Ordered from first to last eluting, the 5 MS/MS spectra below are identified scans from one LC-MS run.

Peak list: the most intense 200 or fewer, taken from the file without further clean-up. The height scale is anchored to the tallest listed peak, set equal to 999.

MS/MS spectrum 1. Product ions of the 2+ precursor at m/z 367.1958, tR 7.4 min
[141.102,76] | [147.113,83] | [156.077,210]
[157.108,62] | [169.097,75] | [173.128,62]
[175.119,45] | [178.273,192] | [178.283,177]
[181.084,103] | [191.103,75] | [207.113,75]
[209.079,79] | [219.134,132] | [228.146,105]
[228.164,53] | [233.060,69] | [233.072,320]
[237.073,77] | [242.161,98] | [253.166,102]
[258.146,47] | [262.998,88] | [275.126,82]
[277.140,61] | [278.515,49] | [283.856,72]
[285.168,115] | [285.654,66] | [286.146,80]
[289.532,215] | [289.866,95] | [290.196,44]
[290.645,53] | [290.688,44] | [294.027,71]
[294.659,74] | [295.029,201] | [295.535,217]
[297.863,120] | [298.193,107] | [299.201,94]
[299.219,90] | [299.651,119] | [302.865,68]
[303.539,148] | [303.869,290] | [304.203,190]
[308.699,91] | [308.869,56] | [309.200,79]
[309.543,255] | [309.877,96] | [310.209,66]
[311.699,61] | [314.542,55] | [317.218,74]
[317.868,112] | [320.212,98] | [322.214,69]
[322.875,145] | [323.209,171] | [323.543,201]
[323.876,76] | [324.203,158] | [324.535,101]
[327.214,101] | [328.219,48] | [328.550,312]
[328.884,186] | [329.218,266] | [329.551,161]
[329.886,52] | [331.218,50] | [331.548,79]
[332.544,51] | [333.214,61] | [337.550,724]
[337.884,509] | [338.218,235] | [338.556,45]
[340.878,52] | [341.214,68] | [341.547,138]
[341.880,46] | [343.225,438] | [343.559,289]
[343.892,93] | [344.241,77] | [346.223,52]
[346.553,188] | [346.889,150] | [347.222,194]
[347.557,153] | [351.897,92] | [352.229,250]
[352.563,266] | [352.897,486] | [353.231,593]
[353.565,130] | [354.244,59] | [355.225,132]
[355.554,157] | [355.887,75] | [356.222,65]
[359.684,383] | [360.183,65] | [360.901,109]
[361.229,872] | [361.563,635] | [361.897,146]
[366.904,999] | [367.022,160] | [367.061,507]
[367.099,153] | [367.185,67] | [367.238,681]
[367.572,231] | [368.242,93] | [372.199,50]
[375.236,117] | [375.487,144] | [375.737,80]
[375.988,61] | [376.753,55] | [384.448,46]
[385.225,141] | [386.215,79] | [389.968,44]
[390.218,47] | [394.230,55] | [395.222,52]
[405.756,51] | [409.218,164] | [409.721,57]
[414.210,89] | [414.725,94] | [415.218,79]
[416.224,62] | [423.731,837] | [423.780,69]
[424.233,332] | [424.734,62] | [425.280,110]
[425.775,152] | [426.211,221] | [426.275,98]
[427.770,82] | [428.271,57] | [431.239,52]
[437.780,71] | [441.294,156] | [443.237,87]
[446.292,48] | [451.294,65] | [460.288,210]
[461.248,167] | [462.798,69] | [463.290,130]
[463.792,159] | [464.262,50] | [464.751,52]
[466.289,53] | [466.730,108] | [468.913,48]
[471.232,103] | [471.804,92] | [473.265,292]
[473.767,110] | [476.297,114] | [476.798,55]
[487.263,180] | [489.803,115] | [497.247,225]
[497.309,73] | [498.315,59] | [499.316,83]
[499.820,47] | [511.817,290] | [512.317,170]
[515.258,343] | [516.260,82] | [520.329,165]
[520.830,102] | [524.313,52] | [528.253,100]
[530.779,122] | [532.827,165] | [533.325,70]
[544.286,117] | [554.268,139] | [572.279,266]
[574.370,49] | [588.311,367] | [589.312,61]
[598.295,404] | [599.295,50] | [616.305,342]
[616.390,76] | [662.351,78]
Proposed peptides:
* AGRETTV - 90%
Cleavages seen: 5 of 6
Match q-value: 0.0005
Measured neutral mass: 732.377 Da
Annotation: 219.13 y2; 285.17 b3; 299.65 b6-18(2+); 386.22 a4; 414.21 b4; 487.26 a5; 497.25 b5-18; 515.26 b5; 516.26 b5 13C; 588.31 a6; 589.31 a6 13C; 598.30 b6-18; 599.30 b6-18 13C; 616.31 b6; 662.35 y6

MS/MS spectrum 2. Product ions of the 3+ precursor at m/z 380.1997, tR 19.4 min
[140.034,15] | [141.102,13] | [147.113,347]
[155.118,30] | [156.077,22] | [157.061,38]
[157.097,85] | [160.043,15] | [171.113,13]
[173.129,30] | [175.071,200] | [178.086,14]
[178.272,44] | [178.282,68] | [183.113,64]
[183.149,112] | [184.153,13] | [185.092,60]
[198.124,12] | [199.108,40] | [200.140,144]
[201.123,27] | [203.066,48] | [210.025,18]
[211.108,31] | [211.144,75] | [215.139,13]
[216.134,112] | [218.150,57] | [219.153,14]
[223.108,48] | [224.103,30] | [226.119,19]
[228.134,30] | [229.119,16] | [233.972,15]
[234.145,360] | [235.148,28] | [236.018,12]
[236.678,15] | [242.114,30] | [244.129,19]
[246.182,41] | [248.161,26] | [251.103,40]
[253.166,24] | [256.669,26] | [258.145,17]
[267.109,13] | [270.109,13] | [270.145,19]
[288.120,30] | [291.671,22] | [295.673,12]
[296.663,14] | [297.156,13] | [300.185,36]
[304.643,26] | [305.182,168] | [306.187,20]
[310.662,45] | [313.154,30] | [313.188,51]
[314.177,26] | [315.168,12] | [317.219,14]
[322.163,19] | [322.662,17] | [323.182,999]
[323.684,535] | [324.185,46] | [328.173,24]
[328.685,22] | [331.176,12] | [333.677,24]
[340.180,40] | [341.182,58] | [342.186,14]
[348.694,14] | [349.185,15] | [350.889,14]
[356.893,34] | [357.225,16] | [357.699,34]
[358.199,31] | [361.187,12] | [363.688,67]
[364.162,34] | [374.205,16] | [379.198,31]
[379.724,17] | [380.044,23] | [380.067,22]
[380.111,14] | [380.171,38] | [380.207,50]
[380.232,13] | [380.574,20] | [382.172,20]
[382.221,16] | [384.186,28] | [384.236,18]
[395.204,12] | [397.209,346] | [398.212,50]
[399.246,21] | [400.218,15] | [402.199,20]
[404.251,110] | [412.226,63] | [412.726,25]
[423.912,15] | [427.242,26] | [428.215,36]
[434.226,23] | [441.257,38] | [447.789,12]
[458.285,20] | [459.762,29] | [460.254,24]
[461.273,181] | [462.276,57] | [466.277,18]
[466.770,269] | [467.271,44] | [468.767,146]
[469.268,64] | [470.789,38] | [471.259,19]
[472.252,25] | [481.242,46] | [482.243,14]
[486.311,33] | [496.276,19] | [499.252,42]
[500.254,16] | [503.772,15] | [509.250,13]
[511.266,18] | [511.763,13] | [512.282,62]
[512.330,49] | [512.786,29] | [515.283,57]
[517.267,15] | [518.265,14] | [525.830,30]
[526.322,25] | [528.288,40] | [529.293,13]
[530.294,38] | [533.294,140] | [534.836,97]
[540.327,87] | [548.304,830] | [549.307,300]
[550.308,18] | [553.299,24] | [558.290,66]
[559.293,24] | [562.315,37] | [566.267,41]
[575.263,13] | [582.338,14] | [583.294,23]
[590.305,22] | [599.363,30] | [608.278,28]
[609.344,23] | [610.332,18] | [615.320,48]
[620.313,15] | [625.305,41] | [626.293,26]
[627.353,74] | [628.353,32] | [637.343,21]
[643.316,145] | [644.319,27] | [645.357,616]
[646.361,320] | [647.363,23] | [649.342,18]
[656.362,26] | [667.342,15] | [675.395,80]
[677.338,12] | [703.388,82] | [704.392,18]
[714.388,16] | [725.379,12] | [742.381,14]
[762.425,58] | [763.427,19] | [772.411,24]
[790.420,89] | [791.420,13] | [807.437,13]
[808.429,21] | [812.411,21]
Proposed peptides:
* DSLRNGVYSK - 99%
Cleavages seen: 9 of 9
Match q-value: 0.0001
Measured neutral mass: 1137.577 Da
Annotation: 147.11 y1; 175.07 a2; 199.11 y3(2+); 203.07 b2; 216.13 y2-18; 234.15 y2; 235.15 y2 13C; 313.15 b6-18(2+); 322.16 b6(2+); 328.17 int RNG; 357.23 int SLR; 379.20 y3-18; 384.24 int LRN; 397.21 y3; 398.21 y3 13C; 412.23 y7(2+); 412.73 y7(2+) 13C; 427.24 int RNGV; 441.26 int LRNG; 459.76 y8-18(2+); 460.25 y8-17(2+); 468.77 y8(2+); 469.27 y8(2+) 13C; 472.25 b4; 496.28 y4; 503.77 y9-17(2+); 512.28 y9(2+); 512.79 y9(2+) 13C; 553.30 y5; 615.32 a6; 625.31 b6-18; 626.29 b6-17; 643.32 b6; 644.32 b6 13C; 667.34 y6; 714.39 a7; 742.38 b7

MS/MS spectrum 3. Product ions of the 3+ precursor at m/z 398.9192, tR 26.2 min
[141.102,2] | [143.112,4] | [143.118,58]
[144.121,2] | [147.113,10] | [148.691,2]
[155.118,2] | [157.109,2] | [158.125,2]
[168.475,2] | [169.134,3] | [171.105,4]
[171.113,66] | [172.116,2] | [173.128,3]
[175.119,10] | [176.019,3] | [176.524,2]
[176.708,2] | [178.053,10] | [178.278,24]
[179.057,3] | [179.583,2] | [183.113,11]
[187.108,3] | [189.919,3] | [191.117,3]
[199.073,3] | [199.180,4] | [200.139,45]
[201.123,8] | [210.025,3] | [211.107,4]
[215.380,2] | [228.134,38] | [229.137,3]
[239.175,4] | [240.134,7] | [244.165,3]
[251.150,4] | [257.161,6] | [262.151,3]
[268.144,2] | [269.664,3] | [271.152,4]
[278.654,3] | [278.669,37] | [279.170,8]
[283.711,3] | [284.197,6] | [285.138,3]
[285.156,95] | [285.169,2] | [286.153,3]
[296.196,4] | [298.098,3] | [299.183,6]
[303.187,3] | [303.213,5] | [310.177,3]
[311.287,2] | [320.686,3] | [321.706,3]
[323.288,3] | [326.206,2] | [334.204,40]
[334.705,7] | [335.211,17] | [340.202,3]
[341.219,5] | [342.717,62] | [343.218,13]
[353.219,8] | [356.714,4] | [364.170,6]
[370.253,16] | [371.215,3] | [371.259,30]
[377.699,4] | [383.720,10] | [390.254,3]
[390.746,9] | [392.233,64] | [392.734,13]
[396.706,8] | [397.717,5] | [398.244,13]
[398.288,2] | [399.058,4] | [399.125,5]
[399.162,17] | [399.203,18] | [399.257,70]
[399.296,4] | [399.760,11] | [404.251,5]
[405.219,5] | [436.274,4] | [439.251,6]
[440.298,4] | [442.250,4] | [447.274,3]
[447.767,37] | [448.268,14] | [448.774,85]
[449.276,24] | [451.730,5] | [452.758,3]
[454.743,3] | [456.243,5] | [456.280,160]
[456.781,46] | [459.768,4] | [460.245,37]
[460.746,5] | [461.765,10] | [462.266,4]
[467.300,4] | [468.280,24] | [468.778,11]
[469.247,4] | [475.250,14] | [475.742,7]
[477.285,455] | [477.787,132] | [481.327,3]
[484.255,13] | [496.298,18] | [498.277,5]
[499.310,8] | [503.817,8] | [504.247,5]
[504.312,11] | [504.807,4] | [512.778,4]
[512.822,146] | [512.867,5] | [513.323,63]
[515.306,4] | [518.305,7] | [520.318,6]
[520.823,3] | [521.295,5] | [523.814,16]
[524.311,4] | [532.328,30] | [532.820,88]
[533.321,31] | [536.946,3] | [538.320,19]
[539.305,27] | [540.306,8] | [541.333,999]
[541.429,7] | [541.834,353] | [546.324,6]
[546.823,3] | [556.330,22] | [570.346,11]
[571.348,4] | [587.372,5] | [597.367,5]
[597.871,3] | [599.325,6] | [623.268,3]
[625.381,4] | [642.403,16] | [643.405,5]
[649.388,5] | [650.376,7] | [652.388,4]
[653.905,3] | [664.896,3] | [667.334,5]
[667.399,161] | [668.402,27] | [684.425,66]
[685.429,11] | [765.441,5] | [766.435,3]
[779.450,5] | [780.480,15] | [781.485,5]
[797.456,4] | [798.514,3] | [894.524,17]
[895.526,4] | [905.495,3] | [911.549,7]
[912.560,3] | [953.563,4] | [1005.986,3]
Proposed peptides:
* IGLNLPAGRRK - 90%
Cleavages seen: 7 of 10
Measured neutral mass: 1193.736 Da
Annotation: 143.12 a2; 144.12 a2 13C; 147.11 y1; 171.11 b2; 172.12 b2 13C; 200.14 int LN-28; 228.13 int LN; 229.14 int LN 13C; 284.20 b3; 285.16 int GLN; 285.17 int AGR; 303.21 y2; 334.20 y6-17(2+); 334.71 y6-17(2+) 13C; 341.22 int LNL; 342.72 y6(2+); 343.22 y6(2+) 13C; 390.75 y7-17(2+); 447.77 y8-17(2+); 448.27 y8-17(2+) 13C; 456.28 y8(2+); 456.78 y8(2+) 13C; 499.31 y4-17; 504.31 y9-17(2+); 512.82 y9(2+); 513.32 y9(2+) 13C; 532.82 y10-17(2+); 533.32 y10-17(2+) 13C; 538.32 int PAGRR; 541.33 y10(2+); 541.83 y10(2+) 13C; 570.35 y5-17; 571.35 y5-17 13C; 587.37 y5; 597.87 precursor(2+); 667.40 y6-17; 668.40 y6-17 13C; 684.43 y6; 685.43 y6 13C; 780.48 y7-17; 781.49 y7-17 13C; 894.52 y8-17; 895.53 y8-17 13C; 911.55 y8; 912.56 y8 13C

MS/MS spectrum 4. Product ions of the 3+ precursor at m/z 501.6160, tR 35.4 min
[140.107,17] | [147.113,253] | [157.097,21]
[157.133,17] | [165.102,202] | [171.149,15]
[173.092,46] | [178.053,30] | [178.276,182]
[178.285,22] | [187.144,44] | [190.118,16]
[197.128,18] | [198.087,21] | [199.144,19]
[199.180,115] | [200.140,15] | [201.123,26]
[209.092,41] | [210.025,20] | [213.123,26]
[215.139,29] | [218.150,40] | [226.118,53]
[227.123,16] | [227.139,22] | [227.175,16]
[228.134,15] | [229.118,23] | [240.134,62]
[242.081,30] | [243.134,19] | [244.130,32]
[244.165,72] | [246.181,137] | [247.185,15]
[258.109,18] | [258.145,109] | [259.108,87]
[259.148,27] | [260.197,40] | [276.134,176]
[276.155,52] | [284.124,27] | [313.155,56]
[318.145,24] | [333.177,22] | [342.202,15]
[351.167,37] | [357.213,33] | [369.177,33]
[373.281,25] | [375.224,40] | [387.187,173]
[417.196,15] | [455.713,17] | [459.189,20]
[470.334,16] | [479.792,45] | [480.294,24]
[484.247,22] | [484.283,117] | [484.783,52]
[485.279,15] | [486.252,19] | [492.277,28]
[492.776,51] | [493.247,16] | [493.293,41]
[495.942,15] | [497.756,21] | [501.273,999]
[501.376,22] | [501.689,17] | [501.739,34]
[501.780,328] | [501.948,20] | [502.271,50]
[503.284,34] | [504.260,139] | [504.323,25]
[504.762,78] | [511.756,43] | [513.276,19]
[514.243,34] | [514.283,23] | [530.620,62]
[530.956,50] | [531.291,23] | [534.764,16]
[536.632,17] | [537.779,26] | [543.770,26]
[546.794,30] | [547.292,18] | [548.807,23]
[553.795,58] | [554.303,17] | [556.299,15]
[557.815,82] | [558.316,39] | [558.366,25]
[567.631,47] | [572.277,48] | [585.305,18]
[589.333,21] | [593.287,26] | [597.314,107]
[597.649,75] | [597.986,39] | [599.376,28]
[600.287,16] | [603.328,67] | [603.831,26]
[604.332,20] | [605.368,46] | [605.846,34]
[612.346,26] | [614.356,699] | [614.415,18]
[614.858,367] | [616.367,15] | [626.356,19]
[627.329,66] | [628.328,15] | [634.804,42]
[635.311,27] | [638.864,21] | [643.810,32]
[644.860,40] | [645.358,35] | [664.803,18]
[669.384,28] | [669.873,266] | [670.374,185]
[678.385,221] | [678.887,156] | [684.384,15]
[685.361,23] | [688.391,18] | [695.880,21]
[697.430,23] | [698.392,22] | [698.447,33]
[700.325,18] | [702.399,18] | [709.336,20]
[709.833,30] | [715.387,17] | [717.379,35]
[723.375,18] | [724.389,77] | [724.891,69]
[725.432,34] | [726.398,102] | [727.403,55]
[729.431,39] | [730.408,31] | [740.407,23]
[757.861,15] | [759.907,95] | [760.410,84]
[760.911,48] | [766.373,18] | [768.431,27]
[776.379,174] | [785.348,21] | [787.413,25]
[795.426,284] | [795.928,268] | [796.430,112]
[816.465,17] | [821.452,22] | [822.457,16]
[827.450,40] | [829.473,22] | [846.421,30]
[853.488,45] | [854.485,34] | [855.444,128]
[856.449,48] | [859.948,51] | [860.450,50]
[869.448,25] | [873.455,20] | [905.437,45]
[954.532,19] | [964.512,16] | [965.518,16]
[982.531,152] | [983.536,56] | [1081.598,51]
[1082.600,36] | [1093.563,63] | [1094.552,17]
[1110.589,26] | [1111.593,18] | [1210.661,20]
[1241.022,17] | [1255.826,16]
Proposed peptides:
* FQLERVNLQEVK - 99%
Cleavages seen: 11 of 11
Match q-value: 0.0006
Measured neutral mass: 1501.826 Da
Annotation: 147.11 y1; 246.18 y2; 247.19 y2 13C; 259.11 b2-17; 276.13 b2; 357.21 y3-18; 375.22 y3; 484.28 y8-18(2+); 484.78 y8-18(2+) 13C; 486.25 y4-17; 493.29 y8(2+); 495.94 precursor-17(3+); 503.28 y4; 548.81 y9-18(2+); 556.30 b9-17(2+); 557.82 y9(2+); 558.32 y9(2+) 13C; 605.85 y10-17(2+); 614.36 y10(2+); 614.86 y10(2+) 13C; 616.37 y5; 669.38 y11-18(2+); 678.39 y11(2+); 678.89 y11(2+) 13C; 730.41 y6; 829.47 y7

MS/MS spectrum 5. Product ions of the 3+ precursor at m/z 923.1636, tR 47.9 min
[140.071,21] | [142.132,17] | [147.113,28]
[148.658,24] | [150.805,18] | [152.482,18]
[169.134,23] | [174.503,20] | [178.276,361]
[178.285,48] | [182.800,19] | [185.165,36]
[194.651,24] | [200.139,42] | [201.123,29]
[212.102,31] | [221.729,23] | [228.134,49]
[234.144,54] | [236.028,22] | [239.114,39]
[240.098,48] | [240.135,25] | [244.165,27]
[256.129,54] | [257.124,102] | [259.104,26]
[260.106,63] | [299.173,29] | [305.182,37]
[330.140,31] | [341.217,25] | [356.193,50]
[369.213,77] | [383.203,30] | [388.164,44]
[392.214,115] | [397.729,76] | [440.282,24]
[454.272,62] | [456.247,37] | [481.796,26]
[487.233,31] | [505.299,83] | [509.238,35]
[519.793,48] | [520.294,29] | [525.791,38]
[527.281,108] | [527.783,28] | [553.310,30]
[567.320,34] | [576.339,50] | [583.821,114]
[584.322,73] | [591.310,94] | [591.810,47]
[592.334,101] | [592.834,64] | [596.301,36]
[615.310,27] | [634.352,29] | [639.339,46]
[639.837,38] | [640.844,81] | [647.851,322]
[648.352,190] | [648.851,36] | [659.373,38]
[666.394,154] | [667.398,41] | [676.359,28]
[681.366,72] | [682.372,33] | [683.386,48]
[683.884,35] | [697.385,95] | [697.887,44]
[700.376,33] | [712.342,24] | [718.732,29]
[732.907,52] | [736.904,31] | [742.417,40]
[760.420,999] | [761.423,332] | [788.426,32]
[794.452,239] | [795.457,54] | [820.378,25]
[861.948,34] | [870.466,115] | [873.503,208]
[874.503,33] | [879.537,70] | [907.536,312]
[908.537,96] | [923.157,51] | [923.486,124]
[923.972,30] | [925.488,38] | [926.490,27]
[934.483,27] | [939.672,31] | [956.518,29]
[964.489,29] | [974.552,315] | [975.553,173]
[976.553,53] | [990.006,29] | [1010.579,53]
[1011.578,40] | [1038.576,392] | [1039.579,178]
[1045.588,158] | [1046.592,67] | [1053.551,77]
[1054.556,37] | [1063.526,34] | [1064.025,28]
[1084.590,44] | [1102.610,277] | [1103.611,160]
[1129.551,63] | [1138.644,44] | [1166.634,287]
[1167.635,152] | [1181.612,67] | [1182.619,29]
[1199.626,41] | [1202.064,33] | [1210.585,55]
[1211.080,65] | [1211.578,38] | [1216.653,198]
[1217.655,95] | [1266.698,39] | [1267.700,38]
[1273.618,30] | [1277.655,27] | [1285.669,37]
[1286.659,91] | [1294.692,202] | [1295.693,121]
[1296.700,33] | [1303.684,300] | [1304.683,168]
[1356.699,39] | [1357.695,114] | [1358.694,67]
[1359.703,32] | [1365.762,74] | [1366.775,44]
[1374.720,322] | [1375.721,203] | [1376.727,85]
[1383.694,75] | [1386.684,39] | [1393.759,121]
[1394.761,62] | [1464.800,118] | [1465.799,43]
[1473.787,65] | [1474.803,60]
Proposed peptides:
* IPERAVQLMQQVASNGATLPSALSASK - 99%
Cleavages seen: 21 of 26
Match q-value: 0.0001
Measured neutral mass: 2766.469 Da
Annotation: 147.11 y1; 200.14 int VQ-28; 201.12 int LS; 228.13 int VQ; 234.14 y2; 240.14 b4-17(2+); 256.13 int PSA; 257.12 int QQ; 259.10 int SNG; 260.11 int MQ; 299.17 int AVQ; 305.18 y3; 330.14 int ASNG; 341.22 int VQL; 356.19 int QQV; 369.21 int LPSA; 383.20 int PER; 388.16 int MQQ; 392.21 y4; 397.73 b7(2+); 454.27 b8(2+); 456.25 int PSALS; 487.23 int MQQV; 505.30 y5; 519.79 b9(2+); 520.29 b9(2+) 13C; 527.28 int PSALSA; 553.31 int PERAV; 567.32 b5; 576.34 y6; 583.82 b10(2+); 584.32 b10(2+) 13C; 639.34 b11-17(2+); 639.84 b11-17(2+) 13C; 647.85 b11(2+); 648.35 b11(2+) 13C; 648.85 b11(2+) 13C2; 666.39 b6; 667.40 b6 13C; 681.37 int PERAVQ; 682.37 int PERAVQ 13C; 697.39 b12(2+); 697.89 b12(2+) 13C; 732.91 b13(2+); 760.42 y8; 761.42 y8 13C; 794.45 b7; 795.46 b7 13C; 861.95 b16(2+); 873.50 y9; 874.50 y9 13C; 879.54 a8; 907.54 b8; 908.54 b8 13C; 923.16 precursor(3+); 923.49 precursor(3+) 13C; 974.55 y10; 975.55 y10 13C; 976.55 y10 13C2; 1010.58 a9; 1011.58 a9 13C; 1038.58 b9; 1039.58 b9 13C; 1045.59 y11; 1046.59 y11 13C; 1084.59 y12-18; 1102.61 y12; 1103.61 y12 13C; 1138.64 a10; 1166.63 b10; 1167.64 b10 13C; 1199.63 y13-17; 1216.65 y13; 1217.66 y13 13C; 1266.70 a11; 1267.70 a11 13C; 1277.66 b11-17; 1285.67 y14-18; 1286.66 y14-17; 1294.69 b11; 1295.69 b11 13C; 1296.70 b11 13C2; 1303.68 y14; 1304.68 y14 13C; 1356.70 y15-18; 1357.70 y15-17; 1358.69 y15-17 13C; 1359.70 y15-17 13C2; 1365.76 a12; 1366.78 a12 13C; 1374.72 y15; 1375.72 y15 13C; 1376.73 y15 13C2; 1393.76 b12; 1394.76 b12 13C; 1464.80 b13; 1465.80 b13 13C; 1473.79 y16; 1474.80 y16 13C

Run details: Organisms in this study: Homo sapiens and Mus musculus. Experimental condition: genotype: JMJD5 wild type. Protein cleavage by trypsin. Acquisition details: instrument Orbitrap Fusion Lumos, fragmentation HCD.